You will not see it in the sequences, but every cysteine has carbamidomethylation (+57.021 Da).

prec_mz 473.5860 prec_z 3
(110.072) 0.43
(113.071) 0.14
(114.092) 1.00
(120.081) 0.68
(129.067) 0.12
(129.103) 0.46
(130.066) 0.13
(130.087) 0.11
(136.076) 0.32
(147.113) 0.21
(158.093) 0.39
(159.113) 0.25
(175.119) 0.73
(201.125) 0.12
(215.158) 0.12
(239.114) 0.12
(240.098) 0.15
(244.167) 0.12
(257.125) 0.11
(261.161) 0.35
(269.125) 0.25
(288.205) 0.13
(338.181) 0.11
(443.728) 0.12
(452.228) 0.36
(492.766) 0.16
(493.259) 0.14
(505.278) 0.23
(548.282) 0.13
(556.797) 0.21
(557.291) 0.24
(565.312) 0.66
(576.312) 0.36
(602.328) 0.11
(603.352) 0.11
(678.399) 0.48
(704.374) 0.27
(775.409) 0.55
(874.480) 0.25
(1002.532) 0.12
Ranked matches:
1. (ac)-VFQQVAQASKDR [85%]
2. another sequence or form [15%]
Formula: C61H99N19O20 | Calculated mass: 1417.7314 Da | Precursor mass error: +3.4 ppm | Share of listed intensity explained: 58% | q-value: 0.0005 | Protein's organism: Homo sapiens | Residues the ladder does not order: V1-Q3, S9-K10
Ions assigned:
y1+: 175.119
y4+: 505.278
y5+: 576.312
y6+: 704.374
y7+: 775.409
y8+: 874.480
y9+: 1002.532
b10++: 565.312
y1-NH3+: 158.093
y9-H2O++: 492.766
y9-NH3++: 493.259
y10-NH3++: 557.291
b10-NH3++: 556.797
a1+: 114.092
a2+: 261.161
int(QQ): 257.125
Imm-F: 120.081

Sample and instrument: Sample origin: Homo sapiens. Sample conditions: material: integrin adhesion complexes from keratinocytes; time: 72 h culture; extract: DTBP-crosslinked integrin adhesion complex isolation, in-gel trypsin digestion. Digestion enzyme: trypsin. The instrument used was Q Exactive HF.